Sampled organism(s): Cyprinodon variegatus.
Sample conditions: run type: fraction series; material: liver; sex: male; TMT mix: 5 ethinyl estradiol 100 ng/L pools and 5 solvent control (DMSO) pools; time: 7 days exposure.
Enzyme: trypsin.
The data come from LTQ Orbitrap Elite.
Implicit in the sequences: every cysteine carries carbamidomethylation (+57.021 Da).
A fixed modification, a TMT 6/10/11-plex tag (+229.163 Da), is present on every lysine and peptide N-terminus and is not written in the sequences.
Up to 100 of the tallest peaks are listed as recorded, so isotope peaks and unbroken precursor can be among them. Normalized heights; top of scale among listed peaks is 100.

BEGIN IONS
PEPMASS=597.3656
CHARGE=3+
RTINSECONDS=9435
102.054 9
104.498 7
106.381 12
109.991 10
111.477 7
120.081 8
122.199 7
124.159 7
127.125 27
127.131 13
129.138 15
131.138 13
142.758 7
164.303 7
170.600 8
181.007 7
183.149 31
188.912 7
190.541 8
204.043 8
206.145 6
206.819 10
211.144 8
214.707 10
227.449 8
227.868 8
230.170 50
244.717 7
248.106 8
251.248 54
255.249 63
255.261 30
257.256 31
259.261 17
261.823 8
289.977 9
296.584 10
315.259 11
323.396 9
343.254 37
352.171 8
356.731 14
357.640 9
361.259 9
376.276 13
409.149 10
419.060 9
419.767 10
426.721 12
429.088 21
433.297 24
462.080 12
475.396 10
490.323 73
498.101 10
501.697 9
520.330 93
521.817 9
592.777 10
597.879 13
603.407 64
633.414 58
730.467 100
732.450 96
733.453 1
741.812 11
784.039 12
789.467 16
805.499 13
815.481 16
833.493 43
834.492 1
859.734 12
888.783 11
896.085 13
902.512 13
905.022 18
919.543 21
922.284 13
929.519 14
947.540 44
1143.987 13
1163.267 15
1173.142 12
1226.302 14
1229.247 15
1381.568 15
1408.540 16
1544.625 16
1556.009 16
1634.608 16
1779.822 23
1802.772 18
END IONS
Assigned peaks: 376.276 y1 | 433.297 y2 | 520.330 y3 | 633.414 y4 | 730.467 y5 | 343.254 b1 | 490.323 b2 | 603.407 b3 | 732.450 b4 | 833.493 b5 | 947.540 b6 | 356.731 y5-H2O++ | 815.481 b5-H2O | 315.259 a1 | 805.499 a5 | 919.543 a6 | 183.149 LP-CO internal | 211.144 LP internal | 102.054 E immonium | 120.081 F immonium | 230.170 cleaved tag | 127.125 reporter | 127.131 reporter | 129.138 reporter | 131.138 reporter | 733.453 b4 iso1 | 834.492 b5 iso1
Top candidate: LFLETNLPLSGK - 99%
Elemental formula: C78[13C]8H142N16[15N]2O22
Calculated monoisotopic mass: 1789.0755 Da
Mass error: -0.3 ppm
Intensity explained: 51%
Precursor neutral mass: 1789.075 Da
Stretches of unproven order: none